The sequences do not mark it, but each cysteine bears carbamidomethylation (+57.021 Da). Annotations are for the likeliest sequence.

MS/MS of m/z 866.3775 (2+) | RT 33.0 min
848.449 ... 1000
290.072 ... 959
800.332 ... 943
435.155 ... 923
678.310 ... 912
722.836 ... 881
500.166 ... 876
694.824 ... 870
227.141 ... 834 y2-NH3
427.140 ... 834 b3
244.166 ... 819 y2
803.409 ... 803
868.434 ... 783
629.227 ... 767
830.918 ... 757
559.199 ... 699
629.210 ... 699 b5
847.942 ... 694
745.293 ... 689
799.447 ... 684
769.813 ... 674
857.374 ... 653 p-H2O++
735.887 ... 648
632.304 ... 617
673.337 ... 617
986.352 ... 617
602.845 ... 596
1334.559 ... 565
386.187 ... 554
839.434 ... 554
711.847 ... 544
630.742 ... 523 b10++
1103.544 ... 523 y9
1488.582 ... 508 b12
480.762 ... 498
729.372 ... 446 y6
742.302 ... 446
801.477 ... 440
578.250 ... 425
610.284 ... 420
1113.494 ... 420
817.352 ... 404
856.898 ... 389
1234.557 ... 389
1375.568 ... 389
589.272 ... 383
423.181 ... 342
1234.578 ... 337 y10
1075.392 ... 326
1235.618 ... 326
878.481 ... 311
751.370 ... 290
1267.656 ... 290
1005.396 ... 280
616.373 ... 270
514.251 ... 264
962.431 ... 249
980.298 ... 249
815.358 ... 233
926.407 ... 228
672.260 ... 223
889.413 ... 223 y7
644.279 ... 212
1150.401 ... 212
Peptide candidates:
1. CEHAMTICQEIDPK: secure, 99%
Elemental formula: C70H114N20O25S3
Error: -1.2 ppm
Intensity explained: 19%
Bonds covered: 7 of 13
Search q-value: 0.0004
Protein: Vitamin B12 import ATP-binding protein BtuD (NEF87_000726, A0ABY6HLQ3)
Position in protein: 353-366
Protein's organism: Candidatus Lokiarchaeum
Precursor neutral mass: 1730.740 Da
Stretches of unproven order: C1-H3, T6-I7, Q9-E10, I11-D12, P13-K14

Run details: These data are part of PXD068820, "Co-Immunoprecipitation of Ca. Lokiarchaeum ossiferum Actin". The origin of the sample is Candidatus Lokiarchaeum ossiferum. The sample: material: formaldehyde-crosslinked cell lysate; treatment: anti-Lokiactin antibody pull-down; extract: immunoprecipitation, on-bead digest. Digestion of the proteins employed trypsin. Acquired on timsTOF HT.